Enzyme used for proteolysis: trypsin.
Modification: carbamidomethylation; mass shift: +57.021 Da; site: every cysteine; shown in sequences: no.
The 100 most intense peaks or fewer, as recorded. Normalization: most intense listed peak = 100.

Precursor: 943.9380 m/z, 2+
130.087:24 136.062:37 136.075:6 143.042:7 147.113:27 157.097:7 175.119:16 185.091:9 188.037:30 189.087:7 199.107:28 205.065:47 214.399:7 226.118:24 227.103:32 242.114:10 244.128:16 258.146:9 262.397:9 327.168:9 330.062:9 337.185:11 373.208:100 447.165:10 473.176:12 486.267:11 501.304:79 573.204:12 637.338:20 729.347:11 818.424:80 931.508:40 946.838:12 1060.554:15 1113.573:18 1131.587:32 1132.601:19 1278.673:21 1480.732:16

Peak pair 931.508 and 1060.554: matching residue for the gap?
The observed gap, 129.046, agrees with the residue mass of glutamate (E), 129.043.

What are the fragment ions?
147.113 → y1 +K
373.208 → y3 +PE
501.304 → y4 +K
818.424 → y7 +TTD
931.508 → y8 +I
1060.554 → y9 +E
1131.587 → y10 +A
1480.732 → y13 +SDF
205.065 → b2 +GM[Oxidation]
130.087 → y1-NH3
258.146 → y2-H2O
1113.573 → y10-H2O
242.114 → b3-CH4SO
189.087 → internal-TS
199.107 → internal-PE-CO
227.103 → internal-PE
244.128 → internal-DK

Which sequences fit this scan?
* GM[Oxidation]TTSDFAEITTDKPEK (0.99)

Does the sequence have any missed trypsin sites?
None.